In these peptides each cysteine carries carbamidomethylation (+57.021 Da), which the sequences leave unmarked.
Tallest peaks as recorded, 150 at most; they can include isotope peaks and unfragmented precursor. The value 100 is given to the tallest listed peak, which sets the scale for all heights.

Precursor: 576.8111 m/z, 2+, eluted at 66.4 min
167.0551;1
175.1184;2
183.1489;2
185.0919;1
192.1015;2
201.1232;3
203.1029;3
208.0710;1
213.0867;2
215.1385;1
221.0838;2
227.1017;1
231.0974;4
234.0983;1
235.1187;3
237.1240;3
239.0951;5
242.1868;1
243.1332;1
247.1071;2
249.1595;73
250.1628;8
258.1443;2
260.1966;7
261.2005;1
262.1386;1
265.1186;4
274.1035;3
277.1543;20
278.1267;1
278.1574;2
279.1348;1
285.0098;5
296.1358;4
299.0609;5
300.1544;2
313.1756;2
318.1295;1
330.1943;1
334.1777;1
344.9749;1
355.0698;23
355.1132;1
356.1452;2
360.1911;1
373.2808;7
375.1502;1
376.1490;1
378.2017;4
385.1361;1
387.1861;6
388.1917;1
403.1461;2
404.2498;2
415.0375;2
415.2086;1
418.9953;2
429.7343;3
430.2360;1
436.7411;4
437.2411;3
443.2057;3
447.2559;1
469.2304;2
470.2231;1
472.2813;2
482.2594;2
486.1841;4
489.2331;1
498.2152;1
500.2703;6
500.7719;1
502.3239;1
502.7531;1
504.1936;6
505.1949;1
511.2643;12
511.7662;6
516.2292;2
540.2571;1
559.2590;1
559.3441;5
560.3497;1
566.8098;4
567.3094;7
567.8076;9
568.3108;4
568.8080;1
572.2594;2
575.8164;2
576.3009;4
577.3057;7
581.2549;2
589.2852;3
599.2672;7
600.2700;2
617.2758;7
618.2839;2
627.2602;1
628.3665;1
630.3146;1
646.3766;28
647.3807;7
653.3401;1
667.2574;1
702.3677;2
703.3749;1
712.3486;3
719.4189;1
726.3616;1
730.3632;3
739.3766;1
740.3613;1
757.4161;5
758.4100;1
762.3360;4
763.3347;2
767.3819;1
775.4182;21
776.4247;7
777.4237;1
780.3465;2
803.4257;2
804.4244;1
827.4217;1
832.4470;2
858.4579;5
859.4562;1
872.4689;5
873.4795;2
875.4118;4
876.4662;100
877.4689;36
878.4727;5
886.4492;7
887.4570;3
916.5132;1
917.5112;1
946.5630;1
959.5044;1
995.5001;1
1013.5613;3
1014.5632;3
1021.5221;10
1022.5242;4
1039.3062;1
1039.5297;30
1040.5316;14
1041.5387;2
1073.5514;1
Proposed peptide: IYTESGELIK
Conf.: confident, 99%
Modified residues: none
Mass error: +0.2 ppm
Bond coverage: 8 of 9
Protein match: Acireductone dioxygenase (mtnD, O67785)
Residues the ladder does not order: I9-K10
Assigned peaks: y8 876.4662, a2 249.1595, y8 13C 877.4689, y9 1039.5297, y6 646.3766, y7 775.4182, b2 277.1543, y9 13C 1040.5316, y9-H2O++ 511.2643, y9-H2O 1021.5221, precursor-H2O++ 567.8076, a2 13C 250.1628, y2 260.1966, y3 373.2808, y6 13C 647.3807, y7 13C 776.4247, internal-SGEL 387.1861, y9-H2O++ 13C 511.7662, y5 559.3441, y8 13C2 878.4727, y8-H2O 858.4579, internal-TE 231.0974, internal-YT 265.1186, b7-H2O 762.3360, y9-H2O 13C 1022.5242, b8-H2O 875.4118, b3 378.2017, precursor-H2O++ 13C 568.3108, internal-TE-CO 203.1029, y8-H2O++ 429.7343, internal-YT-CO 237.1240, internal-ESG 274.1035, b7 780.3465, b2 13C 278.1574, y9 13C2 1041.5387, internal-GEL 300.1544, b7-H2O 13C 763.3347, internal-YT-H2O 247.1071, internal-TE-H2O 213.0867, internal-ESGE 403.1461, b3-H2O 360.1911, b4-H2O 489.2331, y5 13C 560.3497, internal-TES 318.1295, internal-EL-CO 215.1385, y7 13C2 777.4237, y8-H2O 13C 859.4562, internal-EL 243.1332, y2-H2O 242.1868, y8-H2O++ 13C 430.2360, precursor-H2O++ 13C2 568.8080, y4 502.3239, internal-SGEL 13C 388.1917, y6-H2O 628.3665, y2 13C 261.2005, internal-TESG 375.1502

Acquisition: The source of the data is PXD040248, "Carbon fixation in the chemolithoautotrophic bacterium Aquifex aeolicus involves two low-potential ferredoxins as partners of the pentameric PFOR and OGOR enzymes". The sample was taken from Aquifex aeolicus. Recorded for this sample: strain: VF5; material: cells; medium: SME mineral medium with thiosulfate under H2/CO2; time: late exponential phase; extract: total protein extract (5% SDS), S-Trap digestion. Proteolysis: trypsin. Fragment spectra were generated by HCD and measured on Q Exactive.